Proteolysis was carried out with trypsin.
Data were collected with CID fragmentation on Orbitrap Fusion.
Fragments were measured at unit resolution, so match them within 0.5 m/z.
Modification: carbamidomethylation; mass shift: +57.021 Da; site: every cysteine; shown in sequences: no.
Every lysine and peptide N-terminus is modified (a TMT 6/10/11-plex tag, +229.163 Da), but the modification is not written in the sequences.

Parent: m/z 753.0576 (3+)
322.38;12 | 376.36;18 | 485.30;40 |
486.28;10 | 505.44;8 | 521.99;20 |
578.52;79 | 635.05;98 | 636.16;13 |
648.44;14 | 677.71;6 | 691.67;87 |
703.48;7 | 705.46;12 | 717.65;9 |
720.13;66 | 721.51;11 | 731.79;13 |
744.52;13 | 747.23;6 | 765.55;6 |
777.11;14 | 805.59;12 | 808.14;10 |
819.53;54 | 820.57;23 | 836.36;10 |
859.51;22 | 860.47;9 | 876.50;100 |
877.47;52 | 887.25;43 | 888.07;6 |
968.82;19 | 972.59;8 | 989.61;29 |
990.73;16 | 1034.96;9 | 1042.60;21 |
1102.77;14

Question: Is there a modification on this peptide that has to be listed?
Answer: No reportable modification.

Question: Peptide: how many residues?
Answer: 17 residues.

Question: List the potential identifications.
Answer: THCVVSELIIGNGYYFR
ID confidence: 99%

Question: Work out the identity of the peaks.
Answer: 322.38 y2, 485.30 y3, 486.28 y3 isotope, 521.99 b7++, 578.52 b8++, 635.05 b9++, 648.44 y4, 691.67 b10++, 705.46 y5, 720.13 b11++, 747.23 precursor-H2O+++, 777.11 b12++, 805.59 b13++, 819.53 y6, 820.57 y6 isotope, 859.51 y7-NH3, 860.47 y7-NH3 isotope, 876.50 y7, 877.47 y7 isotope, 887.25 b14++, 968.82 b15++, 972.59 y8-NH3, 989.61 y8, 990.73 y8 isotope, 1042.60 b7, 1102.77 y9

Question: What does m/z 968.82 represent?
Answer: m/z 968.82 = b15++; the first 15 residues (THCVVSELIIGNGYY), charge 2+.